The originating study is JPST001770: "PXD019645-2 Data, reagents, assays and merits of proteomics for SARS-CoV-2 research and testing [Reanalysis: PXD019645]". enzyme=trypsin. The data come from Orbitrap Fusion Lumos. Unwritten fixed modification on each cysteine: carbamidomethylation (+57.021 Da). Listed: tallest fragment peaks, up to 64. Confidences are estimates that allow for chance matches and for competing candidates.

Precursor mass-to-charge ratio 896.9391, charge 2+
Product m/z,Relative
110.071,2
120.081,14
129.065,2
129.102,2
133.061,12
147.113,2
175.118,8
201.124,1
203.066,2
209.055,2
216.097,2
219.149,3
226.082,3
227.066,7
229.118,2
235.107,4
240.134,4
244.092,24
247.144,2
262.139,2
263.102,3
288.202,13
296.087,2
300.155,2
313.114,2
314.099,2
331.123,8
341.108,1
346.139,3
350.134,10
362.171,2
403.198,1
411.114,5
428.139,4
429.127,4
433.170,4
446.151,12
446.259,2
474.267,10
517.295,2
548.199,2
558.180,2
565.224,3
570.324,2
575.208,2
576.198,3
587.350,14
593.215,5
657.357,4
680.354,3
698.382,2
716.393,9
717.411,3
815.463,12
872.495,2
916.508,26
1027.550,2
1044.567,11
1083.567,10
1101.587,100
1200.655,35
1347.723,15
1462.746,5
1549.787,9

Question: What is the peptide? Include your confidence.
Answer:
1. DQSDFVGQTVELGELR (prob. 0.99)

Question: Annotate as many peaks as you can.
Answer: Imm-F 120.081; y1 175.118; int. TV 201.124; int. SD 203.066; a2 216.097; int. FV-28 219.149; b2-18 226.082; b2-17 227.066; int. VE 229.118; int. DF-28 235.107; b2 244.092; int. FV 247.144; int. DF 263.102; y2 288.202; int. ELG 300.155; b3-18 313.114; b3-17 314.099; b3 331.123; int. SDF 350.134; int. DFV 362.171; b4-18 428.139; b4-17 429.127; b4 446.151; y4 474.267; a5 565.224; y5-17 570.324; b5-18 575.208; b5-17 576.198; y5 587.350; b5 593.215; y6-18 698.382; y6 716.393; y7 815.463; y8 916.508; y9 1044.567; y10-18 1083.567; y10 1101.587; y11 1200.655; y12 1347.723; y13 1462.746; y14 1549.787

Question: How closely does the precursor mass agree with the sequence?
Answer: Theoretical m/z 896.9392; mass error -0.1 ppm.

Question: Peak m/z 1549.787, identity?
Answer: At m/z 1549.787: y14, corresponding to the last 14 residues (SDFVGQTVELGELR), charge 1+.

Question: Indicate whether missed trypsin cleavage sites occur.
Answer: There are none.